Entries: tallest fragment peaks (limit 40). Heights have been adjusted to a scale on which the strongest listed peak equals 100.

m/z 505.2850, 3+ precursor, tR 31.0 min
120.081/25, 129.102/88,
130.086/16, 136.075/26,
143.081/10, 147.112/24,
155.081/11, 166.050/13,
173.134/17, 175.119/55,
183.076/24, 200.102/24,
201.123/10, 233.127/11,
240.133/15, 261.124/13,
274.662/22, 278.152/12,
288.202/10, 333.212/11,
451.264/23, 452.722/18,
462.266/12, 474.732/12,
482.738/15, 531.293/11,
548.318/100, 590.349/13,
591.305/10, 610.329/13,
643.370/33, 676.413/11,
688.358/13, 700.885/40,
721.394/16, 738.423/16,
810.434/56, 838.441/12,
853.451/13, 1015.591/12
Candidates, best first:
1. IDNRPLEKPYIR (prob. 99%)
Modifications: none
Molecular formula: C68H112N20O19
Calculated monoisotopic mass: 1512.8413 Da
Explained intensity: 44%
Cleavages seen: 8 of 11
Protein match: Protein PRRC2C (Prrc2c, Q3TLH4)
Position in protein: 1286-1297
Protein's organism: Mus musculus
Measured neutral mass: 1512.833 Da
Residues the ladder does not order: N3-R4, P5-E7
Labelled peaks:
136.08,imm Y
175.12,y1
201.12,a2
233.13,int PY-CO
261.12,int PY
274.66,y4²⁺
288.20,y2
451.26,y3
531.29,y4-NH3
548.32,y4
643.37,y10²⁺
676.41,y5
700.89,y11²⁺
838.44,b7
1015.59,y8
Likely also present: AAGARPLTSPESLSR, 3+, precursor 504.94. Ions: b2 143.08, b3 200.10, y4 462.27, y5 591.31, y6 688.36, b8 738.42

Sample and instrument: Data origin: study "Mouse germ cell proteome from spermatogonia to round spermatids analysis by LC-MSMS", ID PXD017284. Species: Mus musculus. Experimental condition: material: male germ cells; fraction: fraction 3. Enzymatic digestion was performed using trypsin. Spectra were acquired by HCD fragmentation; the instrument was Q Exactive HF.